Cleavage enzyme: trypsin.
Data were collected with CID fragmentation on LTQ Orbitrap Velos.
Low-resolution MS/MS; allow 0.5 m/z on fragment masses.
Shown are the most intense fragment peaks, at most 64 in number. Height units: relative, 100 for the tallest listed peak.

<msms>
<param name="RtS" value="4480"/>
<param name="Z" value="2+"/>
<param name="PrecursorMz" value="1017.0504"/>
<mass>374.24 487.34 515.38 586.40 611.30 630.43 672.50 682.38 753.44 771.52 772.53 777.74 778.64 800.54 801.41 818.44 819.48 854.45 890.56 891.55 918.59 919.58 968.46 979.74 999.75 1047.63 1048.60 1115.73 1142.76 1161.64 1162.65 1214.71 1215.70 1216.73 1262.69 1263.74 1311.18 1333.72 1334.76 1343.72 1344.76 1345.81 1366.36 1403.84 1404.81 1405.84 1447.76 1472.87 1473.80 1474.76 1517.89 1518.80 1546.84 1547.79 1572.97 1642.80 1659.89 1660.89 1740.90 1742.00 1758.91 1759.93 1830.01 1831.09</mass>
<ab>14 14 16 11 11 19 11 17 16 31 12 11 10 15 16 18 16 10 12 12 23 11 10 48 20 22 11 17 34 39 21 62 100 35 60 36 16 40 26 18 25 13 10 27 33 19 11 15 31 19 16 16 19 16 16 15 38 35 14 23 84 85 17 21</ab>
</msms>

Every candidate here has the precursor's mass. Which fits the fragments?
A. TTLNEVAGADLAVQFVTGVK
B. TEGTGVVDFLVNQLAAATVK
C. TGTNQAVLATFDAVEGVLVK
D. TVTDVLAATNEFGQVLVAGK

It's D: TVTDVLAATNEFGQVLVAGK. The b and y ions that match come to 3 for A, 2 for B, 5 for C and 17 for D.

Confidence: firm, 99%
Assigned peaks: 374.24 (y4+); 487.34 (y5+); 586.40 (y6+); 771.52 (y8+); 918.59 (y9+); 1047.63 (y10+); 1161.64 (y11+); 1262.69 (y12+); 1333.72 (y13+); 1404.81 (y14+); 1517.89 (y15+); 1115.73 (b11+); 1447.76 (b14+); 1546.84 (b15+); 1659.89 (b16+); 1758.91 (b17+); 1830.01 (b18+); 515.38 (y10-H2O++); 611.30 (b6-H2O+); 682.38 (b7-H2O+); 753.44 (b8-H2O+); 854.45 (b9-H2O+); 968.46 (b10-H2O+); 1642.80 (b16-NH3+); 1740.90 (b17-H2O+); 1742.00 (b17-NH3+); 672.50 (a7+); 772.53 (y8+ 13C); 919.58 (y9+ 13C); 1048.60 (y10+ 13C); 1162.65 (y11+ 13C); 1263.74 (y12+ 13C); 1334.76 (y13+ 13C); 1405.84 (y14+ 13C); 1518.80 (y15+ 13C); 1547.79 (b15+ 13C); 1660.89 (b16+ 13C); 1759.93 (b17+ 13C); 1831.09 (b18+ 13C)